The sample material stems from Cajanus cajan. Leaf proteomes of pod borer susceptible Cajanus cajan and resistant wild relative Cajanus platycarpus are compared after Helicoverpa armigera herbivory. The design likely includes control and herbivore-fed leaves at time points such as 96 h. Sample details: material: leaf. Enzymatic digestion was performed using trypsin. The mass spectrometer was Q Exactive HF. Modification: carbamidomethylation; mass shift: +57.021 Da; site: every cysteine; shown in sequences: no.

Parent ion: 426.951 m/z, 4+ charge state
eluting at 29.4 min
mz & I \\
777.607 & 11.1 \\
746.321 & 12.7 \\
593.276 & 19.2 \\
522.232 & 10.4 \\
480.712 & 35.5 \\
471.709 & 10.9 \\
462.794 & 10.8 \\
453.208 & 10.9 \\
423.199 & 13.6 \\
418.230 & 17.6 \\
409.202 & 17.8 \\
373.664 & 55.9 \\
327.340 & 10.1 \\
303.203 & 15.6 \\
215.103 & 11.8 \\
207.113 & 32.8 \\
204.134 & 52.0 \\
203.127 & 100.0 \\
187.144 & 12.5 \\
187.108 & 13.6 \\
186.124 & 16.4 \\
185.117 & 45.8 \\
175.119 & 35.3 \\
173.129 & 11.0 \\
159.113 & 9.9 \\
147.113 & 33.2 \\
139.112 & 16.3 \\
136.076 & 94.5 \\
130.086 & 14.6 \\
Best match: VDHEAHGVDTPEDVGK
ID confidence: near certain
PTMs: none
Calculated monoisotopic mass: 1703.7751 Da
Matched intensity: 42%
Cleavages seen: 8 of 15
Protein match: 3-deoxy-manno-octulosonate cytidylyltransferase (KK1_029443, A0A151S253)
Location: 282-297
Taxon: Cajanus cajan
Residues the ladder does not order: V1-D2, H3-G7, T10-E12
Fragment matches:
y1	147.11
y2	204.13
y3	303.20
y4	418.23
b2	215.10
b7	746.32
b7++	373.66
b8++	423.20
b9++	480.71
y1-NH3	130.09
y2-H2O	186.12
b9-H2O++	471.71
b10-H2O++	522.23
a2	187.11